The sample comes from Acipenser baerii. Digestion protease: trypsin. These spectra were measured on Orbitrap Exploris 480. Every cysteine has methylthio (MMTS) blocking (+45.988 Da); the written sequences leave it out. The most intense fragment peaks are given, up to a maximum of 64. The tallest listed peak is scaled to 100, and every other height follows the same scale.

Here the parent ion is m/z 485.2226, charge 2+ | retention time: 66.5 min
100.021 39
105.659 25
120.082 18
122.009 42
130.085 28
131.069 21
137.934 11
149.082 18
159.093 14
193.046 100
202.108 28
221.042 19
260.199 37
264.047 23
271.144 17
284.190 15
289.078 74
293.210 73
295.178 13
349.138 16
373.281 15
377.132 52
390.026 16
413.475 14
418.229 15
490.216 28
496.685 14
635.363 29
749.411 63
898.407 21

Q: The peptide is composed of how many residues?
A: Residue count: 8.

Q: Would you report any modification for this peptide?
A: No, there is none to report.

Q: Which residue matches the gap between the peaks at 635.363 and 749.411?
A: Here the gap is 114.048, a match for asparagine (N) with its residue mass of 114.043.

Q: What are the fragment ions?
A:
260.199 y2 +LK
373.281 y3 +L
635.363 y5 +CL
749.411 y6 +N
898.407 y7 +C
221.042 b2 +AC
130.085 y1-NH3
193.046 a2
377.132 int(NCL)
490.216 int(NCLL)

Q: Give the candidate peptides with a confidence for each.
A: ACNCLLLK
Chance of being right: 99%